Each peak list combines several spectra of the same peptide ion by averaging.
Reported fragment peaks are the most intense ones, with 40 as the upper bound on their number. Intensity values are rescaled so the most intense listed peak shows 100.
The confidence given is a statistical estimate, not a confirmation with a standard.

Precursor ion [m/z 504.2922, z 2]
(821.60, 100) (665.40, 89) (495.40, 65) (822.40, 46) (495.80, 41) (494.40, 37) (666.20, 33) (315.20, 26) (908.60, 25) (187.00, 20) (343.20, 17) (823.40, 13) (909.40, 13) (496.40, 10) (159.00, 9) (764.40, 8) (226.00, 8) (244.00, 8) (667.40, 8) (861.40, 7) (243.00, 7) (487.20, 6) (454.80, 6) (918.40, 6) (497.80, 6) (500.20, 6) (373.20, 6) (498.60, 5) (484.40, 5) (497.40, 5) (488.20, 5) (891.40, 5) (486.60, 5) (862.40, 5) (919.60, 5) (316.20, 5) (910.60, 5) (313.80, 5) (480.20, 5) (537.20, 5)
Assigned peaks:
y3 +LLK 373.20
y5 +YE 665.40
y6 +V 764.40
y7 +G 821.60
y8 +S 908.60
y8++ 454.80
b2 +VS 187.00
b3 +G 244.00
b4 +V 343.20
b8 861.40
y4-H2O 484.40
y8-NH3 891.40
b3-H2O 226.00
a2 159.00
a4 315.20
precursor-H2O++ 495.40
y7 isotope 822.40
b8 isotope 862.40
y8 isotope 909.40
Ranked matches: {"VSGVYELLK": "99%"}
PTMs: none | Chemical formula: C47H78N10O14 | Explained intensity: 68% | Residues the ladder does not order: Y5-E6

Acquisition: Organism(s): Danio rerio. The spectra were recorded with CID fragmentation. The fragment scans are low resolution (about ±0.5 m/z).